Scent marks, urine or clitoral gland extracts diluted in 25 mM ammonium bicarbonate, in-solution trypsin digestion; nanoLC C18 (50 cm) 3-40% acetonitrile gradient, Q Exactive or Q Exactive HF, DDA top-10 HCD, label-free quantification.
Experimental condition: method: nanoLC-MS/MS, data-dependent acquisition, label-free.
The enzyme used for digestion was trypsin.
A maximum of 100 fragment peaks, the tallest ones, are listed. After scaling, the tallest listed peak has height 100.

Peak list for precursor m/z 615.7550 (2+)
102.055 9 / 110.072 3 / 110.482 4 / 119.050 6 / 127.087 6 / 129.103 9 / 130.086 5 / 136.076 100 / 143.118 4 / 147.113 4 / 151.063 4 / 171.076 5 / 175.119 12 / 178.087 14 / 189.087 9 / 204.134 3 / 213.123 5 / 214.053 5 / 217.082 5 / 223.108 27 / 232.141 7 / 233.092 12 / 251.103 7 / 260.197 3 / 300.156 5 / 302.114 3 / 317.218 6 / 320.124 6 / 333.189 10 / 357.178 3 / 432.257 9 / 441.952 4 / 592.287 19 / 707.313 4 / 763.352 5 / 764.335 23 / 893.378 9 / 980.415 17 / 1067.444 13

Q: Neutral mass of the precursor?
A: 1229.495 Da; that is (m/z − 1.00728) times 2.

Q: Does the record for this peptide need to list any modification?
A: Yes. What should be reported: deamidation on N6 and carbamidomethylation on C7.

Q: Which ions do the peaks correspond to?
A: E immonium at 102.055; Y immonium at 136.076; y1 at 175.119; int(SE-CO) at 189.087; int(SE) at 217.082; a2 at 223.108; y2 at 232.141; b2-H2O at 233.092; b2 at 251.103; b3-H2O at 320.124; y3 at 333.189; y4 at 432.257; y5 at 592.287; y6 at 707.313; y7 at 764.335; y8 at 893.378; y9 at 980.415; y10 at 1067.444

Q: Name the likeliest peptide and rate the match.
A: YSSEGN(deam)C(cam)VTGR
Match probability: 99%
Other possibilities: none

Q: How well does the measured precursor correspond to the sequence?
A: Calculation gives m/z 615.7564, hence an error of -2.3 ppm.

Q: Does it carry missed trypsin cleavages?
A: Zero missed sites.

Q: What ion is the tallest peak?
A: m/z 136.076 is due to Y immonium, that is, the immonium ion of tyrosine.

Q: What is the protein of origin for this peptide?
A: UPAR/Ly6 domain-containing protein (Gm9513, A0ABK0LEM8), residues 30 to 40.